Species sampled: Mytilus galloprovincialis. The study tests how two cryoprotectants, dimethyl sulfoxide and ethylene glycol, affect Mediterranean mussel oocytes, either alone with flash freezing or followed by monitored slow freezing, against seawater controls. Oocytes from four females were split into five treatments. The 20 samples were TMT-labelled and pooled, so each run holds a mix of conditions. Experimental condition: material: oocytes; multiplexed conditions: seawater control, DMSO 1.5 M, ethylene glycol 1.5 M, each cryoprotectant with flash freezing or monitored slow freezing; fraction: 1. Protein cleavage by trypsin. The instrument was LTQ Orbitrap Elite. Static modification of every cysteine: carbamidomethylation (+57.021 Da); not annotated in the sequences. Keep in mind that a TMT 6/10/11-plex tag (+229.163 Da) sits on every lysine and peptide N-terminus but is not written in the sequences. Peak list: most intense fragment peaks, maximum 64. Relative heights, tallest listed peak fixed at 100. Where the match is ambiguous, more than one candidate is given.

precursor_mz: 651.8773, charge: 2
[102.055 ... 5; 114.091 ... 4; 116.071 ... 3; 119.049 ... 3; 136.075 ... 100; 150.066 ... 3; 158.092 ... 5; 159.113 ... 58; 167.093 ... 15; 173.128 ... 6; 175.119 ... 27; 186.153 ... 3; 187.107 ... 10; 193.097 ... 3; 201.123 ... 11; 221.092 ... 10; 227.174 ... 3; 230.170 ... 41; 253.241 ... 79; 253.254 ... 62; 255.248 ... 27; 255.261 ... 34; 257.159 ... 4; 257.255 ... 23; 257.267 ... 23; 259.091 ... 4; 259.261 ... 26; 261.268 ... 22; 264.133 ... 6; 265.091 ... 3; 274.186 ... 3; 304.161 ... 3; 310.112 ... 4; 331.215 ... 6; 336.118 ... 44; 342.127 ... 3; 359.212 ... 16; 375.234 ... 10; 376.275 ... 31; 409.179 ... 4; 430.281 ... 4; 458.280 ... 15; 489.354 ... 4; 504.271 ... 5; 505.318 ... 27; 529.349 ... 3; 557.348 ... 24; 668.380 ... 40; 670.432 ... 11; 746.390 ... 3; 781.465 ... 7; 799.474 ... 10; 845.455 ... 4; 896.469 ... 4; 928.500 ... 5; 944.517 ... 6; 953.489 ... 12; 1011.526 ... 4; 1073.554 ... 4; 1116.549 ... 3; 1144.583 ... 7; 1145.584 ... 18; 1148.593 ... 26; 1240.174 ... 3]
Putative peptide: EVVIEETVR
Confidence: 99%
Mods: only the fixed ones; Elemental formula: C54[13C]4H100N13[15N]O19; Explained intensity: 19%; Bond coverage: 8 of 8; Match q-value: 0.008; Measured neutral mass: 1301.740 Da
Fragment assignments: imm. E (102.055), y1-17 (158.092), y1 (175.119), whole tag (230.170), y2-17 (257.159), y2 (274.186), a1 (331.215), b1 (359.212), y3 (375.234), a2 (430.281), b2 (458.280), a3 (529.349), b3 (557.348), b4 (670.432), b5-18 (781.465), b5 (799.474)